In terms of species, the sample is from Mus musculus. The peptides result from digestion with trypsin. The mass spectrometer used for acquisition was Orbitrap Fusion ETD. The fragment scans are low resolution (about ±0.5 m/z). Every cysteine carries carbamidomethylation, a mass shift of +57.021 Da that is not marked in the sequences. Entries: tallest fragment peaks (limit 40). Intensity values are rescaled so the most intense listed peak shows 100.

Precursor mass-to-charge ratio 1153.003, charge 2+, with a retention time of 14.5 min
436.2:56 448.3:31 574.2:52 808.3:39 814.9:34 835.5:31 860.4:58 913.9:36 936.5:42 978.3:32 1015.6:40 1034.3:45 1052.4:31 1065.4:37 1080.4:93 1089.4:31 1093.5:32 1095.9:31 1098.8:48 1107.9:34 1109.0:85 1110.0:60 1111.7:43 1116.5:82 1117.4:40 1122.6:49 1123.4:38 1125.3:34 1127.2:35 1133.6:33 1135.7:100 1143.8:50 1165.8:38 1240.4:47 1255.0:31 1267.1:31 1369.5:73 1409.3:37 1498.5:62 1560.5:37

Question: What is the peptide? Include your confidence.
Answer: {"KYRNPSNCYGEESNAVCEK": 0.99}

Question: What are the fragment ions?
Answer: {"1369.5": "b11+", "1498.5": "b12+", "860.4": "b7+", "436.2": "y3+", "1143.8": "prec-H2O++", "1122.6": "y10+", "1240.4": "b10+", "936.5": "y8+", "1065.4": "y9+", "448.3": "b3+"}

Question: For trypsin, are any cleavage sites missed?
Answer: 2: after K1 and R3.

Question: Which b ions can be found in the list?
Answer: b3, b7, b10, b11 and b12.